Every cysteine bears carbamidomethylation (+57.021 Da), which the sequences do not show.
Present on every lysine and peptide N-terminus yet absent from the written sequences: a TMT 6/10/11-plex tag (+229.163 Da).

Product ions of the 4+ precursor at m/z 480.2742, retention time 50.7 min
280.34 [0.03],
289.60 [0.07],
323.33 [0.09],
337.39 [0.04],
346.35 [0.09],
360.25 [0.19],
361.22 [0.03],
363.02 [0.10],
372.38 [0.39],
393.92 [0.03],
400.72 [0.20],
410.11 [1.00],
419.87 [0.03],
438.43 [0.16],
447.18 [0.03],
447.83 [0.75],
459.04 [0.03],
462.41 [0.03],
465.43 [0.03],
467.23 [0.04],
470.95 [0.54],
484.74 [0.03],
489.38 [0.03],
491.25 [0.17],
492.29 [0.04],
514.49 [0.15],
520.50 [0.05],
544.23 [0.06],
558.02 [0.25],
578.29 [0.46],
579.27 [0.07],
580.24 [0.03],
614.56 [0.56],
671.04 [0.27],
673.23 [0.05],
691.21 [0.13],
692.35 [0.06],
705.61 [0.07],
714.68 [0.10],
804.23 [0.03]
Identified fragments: y3 = 360.25, y4 = 491.25, y5 = 578.29, y6++ = 346.35, b3++ = 419.87, b5++ = 558.02, b6++ = 614.56, b6+++ = 410.11, b7++ = 671.04, b7+++ = 447.83, b8++ = 714.68, y3 M+1 = 361.22, y4 M+1 = 492.29, y5 M+1 = 579.27
Matches:
1) HNKEFLLSMANR (99%)
Mods: only the fixed ones
Formula: C79[13C]8H142N22[15N]2O22S
Error: +0.9 ppm
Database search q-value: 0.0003
Source protein: Peptidyl-prolyl cis-trans isomerase G (PPIG, Q13427)
Organism: Homo sapiens
Neutral mass: 1917.068 Da
Order not fixed by the main ion series: H1-K3, E4-F5, A10-R12

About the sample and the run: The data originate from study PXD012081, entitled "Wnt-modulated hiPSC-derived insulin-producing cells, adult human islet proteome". Biological source: Homo sapiens. The study tests whether modulating Wnt signalling (WNT3A, WNT4, WNT5A, WNT5B, WNT5A plus WNT5B, or the tankyrase inhibitor G007-LK) helps hiPSC-derived stage 7 insulin-producing cells mature toward adult human islets. Cells from three hiPSC lines at stages S6, S7 day 7, S7 day 14 and Wnt-modulated S7 cells, together with pooled adult human islets, were compared by TMT 11-plex global proteomics. Each LC-MS run is one basic-pH fraction of a multiplexed pool, so each run holds all conditions. Recorded for this sample: run type: fraction series; material: hiPSC-derived pancreatic endocrine cells and adult pancreatic islets (mixed in TMT pool); extract: basic pH reversed-phase peptide fraction. Enzymatic digestion was performed using trypsin. Acquisition details: instrument Orbitrap Fusion, fragmentation CID. Expect fragment mass errors of up to 0.5 m/z.